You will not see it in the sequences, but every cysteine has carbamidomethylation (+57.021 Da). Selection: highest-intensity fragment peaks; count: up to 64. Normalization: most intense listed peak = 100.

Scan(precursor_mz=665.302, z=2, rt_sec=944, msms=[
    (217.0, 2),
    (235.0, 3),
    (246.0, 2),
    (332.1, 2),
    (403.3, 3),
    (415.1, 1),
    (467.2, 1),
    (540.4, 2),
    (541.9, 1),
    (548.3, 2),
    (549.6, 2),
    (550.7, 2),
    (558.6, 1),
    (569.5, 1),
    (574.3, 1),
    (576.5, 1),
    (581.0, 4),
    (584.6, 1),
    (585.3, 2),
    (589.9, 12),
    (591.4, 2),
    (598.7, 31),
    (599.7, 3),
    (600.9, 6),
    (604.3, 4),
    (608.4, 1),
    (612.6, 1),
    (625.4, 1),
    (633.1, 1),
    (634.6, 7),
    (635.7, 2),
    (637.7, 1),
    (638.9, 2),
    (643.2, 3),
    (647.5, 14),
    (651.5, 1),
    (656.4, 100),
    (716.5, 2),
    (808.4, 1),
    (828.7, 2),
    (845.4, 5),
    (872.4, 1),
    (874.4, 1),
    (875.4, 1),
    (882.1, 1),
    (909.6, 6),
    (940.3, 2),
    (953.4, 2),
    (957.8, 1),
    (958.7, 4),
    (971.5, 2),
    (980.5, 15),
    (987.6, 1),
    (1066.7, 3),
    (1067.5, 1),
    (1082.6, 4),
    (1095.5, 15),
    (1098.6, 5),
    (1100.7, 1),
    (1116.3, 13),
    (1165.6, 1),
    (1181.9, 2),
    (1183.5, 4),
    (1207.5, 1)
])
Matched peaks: 235.0 y2 +TD; 845.4 y8; 1116.3 y11 +GTI; 909.6 b9; 980.5 b10 +A; 1095.5 b11 +D; 548.3 b11^2; 598.7 b12^2 +T; 332.1 y3-H2O; 403.3 y4-H2O; 1098.6 y11-H2O; 589.9 b12-H2O^2; 656.4 precursor-H2O^2
Best hit: NVGTIGHETADTD
ID confidence: 0.99
Other candidates: none
PTMs: none
Molecular formula: C53H84N16O24
Theoretical neutral mass: 1328.5844 Da
Explained intensity: 65%
Source protein: Kynurenine formamidase (kynB_2, A0A136WCL2)
Residues: 172-184
Species: Anaerotignum neopropionicum
Cleavage: one end was not made by the enzyme
Residues the ladder does not order: N1-V2, G3-I5, G6-T9

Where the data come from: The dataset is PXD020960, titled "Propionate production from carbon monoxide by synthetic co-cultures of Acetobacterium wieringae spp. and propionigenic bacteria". Species in the dataset: Acetobacterium wieringae and Anaerotignum neopropionicum DSM 3847. Experimental condition: strain: Acetobacterium wieringae strain JM + Anaerotignum neopropionicum DSM 3847; material: cell pellet; treatment: carbon monoxide with 20 mM acetate; medium: basal medium with 1 mM formate, 0.1 g/L yeast extract, 20 mM acetate, CO/N2/CO2 (50:30:20) headspace; time: day 15; extract: SDS lysate, in-gel trypsin digest; fraction: gel slice 3. Proteolysis was carried out with trypsin. Setup: LTQ Orbitrap, CID. Fragments were measured at unit resolution, so match them within 0.5 m/z.